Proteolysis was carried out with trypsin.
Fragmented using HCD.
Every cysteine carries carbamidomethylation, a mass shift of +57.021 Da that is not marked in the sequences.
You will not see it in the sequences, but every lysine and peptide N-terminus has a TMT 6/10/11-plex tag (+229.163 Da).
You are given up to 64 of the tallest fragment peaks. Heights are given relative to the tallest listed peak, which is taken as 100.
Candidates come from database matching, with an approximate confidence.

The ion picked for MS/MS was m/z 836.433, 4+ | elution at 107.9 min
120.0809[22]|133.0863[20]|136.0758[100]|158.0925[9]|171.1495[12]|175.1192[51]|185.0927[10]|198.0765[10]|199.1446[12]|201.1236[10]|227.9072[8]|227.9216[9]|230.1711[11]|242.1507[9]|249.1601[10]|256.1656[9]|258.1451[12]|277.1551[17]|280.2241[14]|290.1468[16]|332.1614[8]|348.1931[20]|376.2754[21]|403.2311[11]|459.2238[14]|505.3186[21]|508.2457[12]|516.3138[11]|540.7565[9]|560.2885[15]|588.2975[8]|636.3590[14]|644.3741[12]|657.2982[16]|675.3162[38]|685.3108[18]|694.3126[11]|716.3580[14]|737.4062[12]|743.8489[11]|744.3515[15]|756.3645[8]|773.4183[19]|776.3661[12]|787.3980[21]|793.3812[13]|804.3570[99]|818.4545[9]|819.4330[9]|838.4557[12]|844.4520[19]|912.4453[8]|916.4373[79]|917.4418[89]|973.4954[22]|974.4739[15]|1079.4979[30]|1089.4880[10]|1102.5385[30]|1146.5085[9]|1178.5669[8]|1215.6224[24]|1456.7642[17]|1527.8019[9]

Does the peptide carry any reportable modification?
None.

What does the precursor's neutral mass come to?
3341.703 Da = 4 × (m/z − 1.00728).

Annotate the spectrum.
175.1192 [y1+]; 290.1468 [y2+]; 403.2311 [y3+]; 516.3138 [y4+]; 644.3741 [y5+]; 773.4183 [y6+]; 844.4520 [y7+]; 973.4954 [y8+]; 1102.5385 [y9+]; 1215.6224 [y10+]; 1456.7642 [y13+]; 1527.8019 [y14+]; 560.2885 [b3+]; 675.3162 [b4+]; 804.3570 [b5+]; 917.4418 [b6+]; 1089.4880 [b8+]; 1146.5085 [b9+]; 158.0925 [y1-NH3+]; 657.2982 [b4-H2O+]; 776.3661 [a5+]; 171.1495 [int VV-CO]; 199.1446 [int VV]; 242.1507 [int QL]; 256.1656 [int GVV]; 258.1451 [int TGV]; 230.1711 [whole tag]

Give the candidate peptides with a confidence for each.
1) SQDDEIGDGTTGVVVLAGALLEEAEQLLDR - 99%

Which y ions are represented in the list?
y1, y2, y3, y4, y5, y6, y7, y8, y9, y10, y13 and y14.

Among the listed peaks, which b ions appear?
b3, b4, b5, b6, b8 and b9.